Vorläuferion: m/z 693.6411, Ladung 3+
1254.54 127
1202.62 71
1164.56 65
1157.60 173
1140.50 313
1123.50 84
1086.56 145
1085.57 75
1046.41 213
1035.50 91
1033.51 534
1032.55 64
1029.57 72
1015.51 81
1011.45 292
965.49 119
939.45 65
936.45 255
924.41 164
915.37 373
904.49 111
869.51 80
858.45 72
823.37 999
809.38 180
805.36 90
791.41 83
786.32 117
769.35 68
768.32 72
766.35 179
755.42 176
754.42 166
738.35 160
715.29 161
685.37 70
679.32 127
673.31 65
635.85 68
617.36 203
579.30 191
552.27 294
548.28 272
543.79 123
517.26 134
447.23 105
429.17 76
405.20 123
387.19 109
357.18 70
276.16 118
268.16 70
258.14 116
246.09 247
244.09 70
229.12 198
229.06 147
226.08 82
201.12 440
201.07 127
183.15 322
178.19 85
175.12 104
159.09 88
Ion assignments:
* 175.12 = y1
* 258.14 = IGS internal
* 268.16 = PIG internal
* 429.17 = b4
* 447.23 = y4
* 517.26 = y10++
* 548.28 = y5
* 679.32 = y6
* 715.29 = b7
* 766.35 = y7
* 768.32 = b8-H2O
* 786.32 = b8
* 805.36 = y8-H2O
* 823.37 = y8
* 915.37 = b9
* 936.45 = y9
* 1015.51 = y10-H2O
* 1033.51 = y10
* 1046.41 = b10
* 1164.56 = y11
Best hit: SPEDSQAAEMPIGSMTASNR 99%
Mods: none | Chemical formula: C82H135N25O34S2 | Calculated monoisotopic mass: 2077.9045 Da | Bond coverage: 12 of 19 | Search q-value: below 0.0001 | Measured neutral mass: 2077.901 Da | Residues whose order the peaks leave open: S1-D4, S5-A7, A17-N19
Probable co-eluting peptide: MNESDAWFEEK, 2+, precursor 693.29. Ions: b2 246.09, y2 276.16, y3 405.20, y4 552.27, y5 738.35, y6 809.38, y7 924.41, y8 1011.45

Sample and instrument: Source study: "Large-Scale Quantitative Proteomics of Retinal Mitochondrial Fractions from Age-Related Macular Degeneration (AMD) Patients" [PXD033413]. The sample originates from Homo sapiens. Sample conditions: material: retinal pigment epithelium, organelle-enriched fraction; clinical group: early AMD (Minnesota Grading System stage 2). The peptides result from digestion with trypsin. Instrument for these spectra: Orbitrap Fusion Lumos.